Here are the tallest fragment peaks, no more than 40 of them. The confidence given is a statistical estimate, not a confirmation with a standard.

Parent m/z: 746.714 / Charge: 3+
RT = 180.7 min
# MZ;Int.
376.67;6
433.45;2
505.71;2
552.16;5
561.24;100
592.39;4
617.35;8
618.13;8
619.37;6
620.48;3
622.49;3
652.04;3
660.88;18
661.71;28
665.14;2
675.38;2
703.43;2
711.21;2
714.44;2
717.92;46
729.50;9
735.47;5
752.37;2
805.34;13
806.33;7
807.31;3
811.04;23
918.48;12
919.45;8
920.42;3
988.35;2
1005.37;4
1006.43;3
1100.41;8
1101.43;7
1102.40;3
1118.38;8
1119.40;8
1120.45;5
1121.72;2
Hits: {"DIQDFWISLPGTLC(+57.02)SEK(+229.16)": "99%"}
Modifications: carbamidomethylation on C14 and a TMT 6/10/11-plex tag on K17 | Theoretical neutral mass: 2237.1241 Da | Cleavages seen: 7 of 16 | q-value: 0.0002 | Order taken from the database: D1-W6, P10-T12, S15-K17
Annotation:
561.24: y8(2+)
660.88: y10(2+)
805.34: b6
918.48: b7
1118.38: b9
1100.41: b9-18
919.45: b7 13C
617.35: y9(2+)
1101.43: b9-18 13C
806.33: b6 13C
376.67: y4(2+)
592.39: y3
652.04: y10-18(2+)
433.45: y5(2+)
752.37: y4

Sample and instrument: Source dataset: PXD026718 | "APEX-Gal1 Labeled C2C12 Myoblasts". Organism of origin: Mus musculus. Proteolysis: trypsin. The fragmentation method was CID, and the measurements were made on Orbitrap Fusion. The fragment scans are low resolution (about ±0.5 m/z).